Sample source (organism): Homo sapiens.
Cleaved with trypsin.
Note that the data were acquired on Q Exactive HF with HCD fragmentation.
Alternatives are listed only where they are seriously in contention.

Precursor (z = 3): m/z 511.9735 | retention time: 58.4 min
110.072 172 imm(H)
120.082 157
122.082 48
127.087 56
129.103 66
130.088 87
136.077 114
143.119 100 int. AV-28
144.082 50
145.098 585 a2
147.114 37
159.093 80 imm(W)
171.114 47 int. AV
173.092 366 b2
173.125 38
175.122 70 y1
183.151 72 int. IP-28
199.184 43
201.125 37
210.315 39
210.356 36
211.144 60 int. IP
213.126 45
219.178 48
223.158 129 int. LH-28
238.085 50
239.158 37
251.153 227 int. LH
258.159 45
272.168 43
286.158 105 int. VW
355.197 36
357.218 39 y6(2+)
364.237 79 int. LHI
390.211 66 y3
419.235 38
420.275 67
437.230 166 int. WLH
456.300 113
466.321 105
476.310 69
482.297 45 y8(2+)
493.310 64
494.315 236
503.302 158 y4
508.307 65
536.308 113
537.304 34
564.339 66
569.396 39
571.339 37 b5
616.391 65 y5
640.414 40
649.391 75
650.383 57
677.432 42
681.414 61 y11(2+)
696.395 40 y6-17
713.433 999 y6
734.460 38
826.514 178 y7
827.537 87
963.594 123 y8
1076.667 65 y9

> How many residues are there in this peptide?
13 amino acid residues.

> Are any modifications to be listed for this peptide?
No, there is none to report.

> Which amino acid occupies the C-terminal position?
R, arginine.

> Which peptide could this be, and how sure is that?
TAVWLHIPILQSR
Confidence: confident

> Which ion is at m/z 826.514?
The identity of the m/z 826.514 peak is y7: the last 7 residues (IPILQSR), charge 1+.